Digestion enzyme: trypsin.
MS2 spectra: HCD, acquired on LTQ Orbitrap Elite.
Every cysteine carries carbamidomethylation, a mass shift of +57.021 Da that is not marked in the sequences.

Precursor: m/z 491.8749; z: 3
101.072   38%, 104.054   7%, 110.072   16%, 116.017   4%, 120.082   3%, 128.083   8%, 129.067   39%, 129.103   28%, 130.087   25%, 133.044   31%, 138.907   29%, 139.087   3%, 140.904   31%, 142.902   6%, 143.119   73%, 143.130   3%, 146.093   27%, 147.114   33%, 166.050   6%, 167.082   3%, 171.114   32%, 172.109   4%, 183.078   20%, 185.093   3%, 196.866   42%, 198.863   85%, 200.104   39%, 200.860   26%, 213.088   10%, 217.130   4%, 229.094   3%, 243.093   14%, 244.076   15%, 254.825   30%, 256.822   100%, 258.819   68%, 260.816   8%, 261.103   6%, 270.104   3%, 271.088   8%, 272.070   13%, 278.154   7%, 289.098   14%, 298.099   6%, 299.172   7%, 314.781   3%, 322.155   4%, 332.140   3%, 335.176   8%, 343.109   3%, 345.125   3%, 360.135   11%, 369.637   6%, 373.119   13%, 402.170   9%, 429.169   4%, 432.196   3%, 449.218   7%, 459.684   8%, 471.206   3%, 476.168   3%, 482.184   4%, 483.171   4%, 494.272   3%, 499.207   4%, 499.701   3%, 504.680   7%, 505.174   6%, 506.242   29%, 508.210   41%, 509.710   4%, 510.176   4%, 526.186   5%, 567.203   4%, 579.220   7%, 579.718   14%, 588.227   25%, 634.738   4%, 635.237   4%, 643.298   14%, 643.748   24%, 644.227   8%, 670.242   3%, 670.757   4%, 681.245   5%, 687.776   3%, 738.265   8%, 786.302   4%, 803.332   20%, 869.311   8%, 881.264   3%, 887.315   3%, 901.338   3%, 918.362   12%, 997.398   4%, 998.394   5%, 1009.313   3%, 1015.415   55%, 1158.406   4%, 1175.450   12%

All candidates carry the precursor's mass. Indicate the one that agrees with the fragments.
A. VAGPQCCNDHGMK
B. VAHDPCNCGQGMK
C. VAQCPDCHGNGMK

The answer is C. Matched b and y fragment ions: 5 for A, 5 for B and 18 for C.

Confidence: confident
Peak identities:
  101.072 imm(Q)
  104.054 imm(M)
  110.072 imm(H)
  129.103 y1-H2O
  130.087 y1-NH3
  133.044 imm(C(cam))
  143.119 a2
  147.114 y1
  171.114 b2
  229.094 int GNG
  278.154 y2
  299.172 b3
  322.155 y6++
  335.176 y3
  360.135 int AQC
  373.119 int CPD
  402.170 y7++
  432.196 y4-NH3
  449.218 y4
  459.684 y8++
  499.207 y9-H2O++
  499.701 y9-NH3++
  506.242 y5
  508.210 y9++
  510.176 int PDCH
  567.203 int PDCHG
  579.220 y10-H2O++
  579.718 y10-NH3++
  588.227 y10++
  643.298 y6
  643.748 y11-NH3++
  681.245 int PDCHGN
  687.776 y12++
  786.302 y7-NH3
  803.332 y7
  901.338 y8-NH3
  918.362 y8
  997.398 y9-H2O
  998.394 y9-NH3
  1015.415 y9
  1175.450 y10